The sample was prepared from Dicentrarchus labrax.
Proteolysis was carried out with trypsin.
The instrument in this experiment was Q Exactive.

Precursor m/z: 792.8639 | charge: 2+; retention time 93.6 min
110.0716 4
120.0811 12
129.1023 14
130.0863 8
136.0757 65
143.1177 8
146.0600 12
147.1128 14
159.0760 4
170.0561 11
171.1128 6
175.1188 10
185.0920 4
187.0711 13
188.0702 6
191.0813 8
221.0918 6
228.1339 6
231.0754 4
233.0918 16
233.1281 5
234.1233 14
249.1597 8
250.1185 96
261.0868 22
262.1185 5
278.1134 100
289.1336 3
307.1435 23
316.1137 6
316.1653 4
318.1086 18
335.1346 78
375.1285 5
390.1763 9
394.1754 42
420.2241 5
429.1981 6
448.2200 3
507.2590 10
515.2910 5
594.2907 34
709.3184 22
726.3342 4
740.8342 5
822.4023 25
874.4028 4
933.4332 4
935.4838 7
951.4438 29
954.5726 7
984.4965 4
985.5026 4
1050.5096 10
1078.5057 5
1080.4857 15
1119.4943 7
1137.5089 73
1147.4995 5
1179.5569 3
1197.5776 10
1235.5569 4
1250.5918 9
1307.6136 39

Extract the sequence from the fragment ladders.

Precursor m/z 792.8639 at 2+ works out to 1583.713 Da neutral mass.

Beginning at water plus a proton (19.018), read the y ions from the C-terminus:
y1 147.1128: +128.0950 = K
y2 307.1435: +160.0307 = C(+57.02)
y3 394.1754: +87.0319 = S
y4 507.2590: +113.0836 = L/I
y5 594.2907: +87.0317 = S
y6 709.3184: +115.0277 = D
y7 822.4023: +113.0839 = L/I
y8 951.4438: +129.0415 = E
y9 1080.4857: +129.0419 = E
y10 1137.5089: +57.0232 = G
y11 1250.5918: +113.0829 = L/I
y12 1307.6136: +57.0218 = G
MH+ minus the last y ion: 277.11 = a gap, perhaps N + Y

Start at 1.007 (a proton) and follow the b series from the N-terminus:
b2 278.1134: +277.1061 = a gap, perhaps N + Y
b3 335.1346: +57.0212 = G
b4 448.2200: +113.0854 = L/I

Combined: <gap 277.1061>GLGEELDSLSC[+57.0215]K. These steps give only the mass of each gap. Leu and Ile weigh the same, so both are written L.

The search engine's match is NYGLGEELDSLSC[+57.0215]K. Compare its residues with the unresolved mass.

277.1061 Da is NY, whose residues add up to 277.106.
Its calculated mass is 1583.714 Da, and the precursor gives 1583.713.

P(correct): 0.99
Peak labels:
129.10  y1-H2O
130.09  y1-NH3
136.08  imm(Y)
143.12  GL-CO internal
147.11  y1
159.08  GE-CO internal
171.11  GL internal
187.07  GE internal
221.09  YG internal
228.13  GLG internal
250.12  a2
261.09  b2-NH3
278.11  b2
289.13  y2-H2O
307.14  y2
316.11  GEE internal
318.11  b3-NH3
335.13  b3
394.18  y3
420.22  a4
429.20  LGEE internal
448.22  b4
507.26  y4
594.29  y5
709.32  y6
822.40  y7
933.43  y8-H2O
951.44  y8
1080.49  y9
1119.49  y10-H2O
1137.51  y10
1250.59  y11
1307.61  y12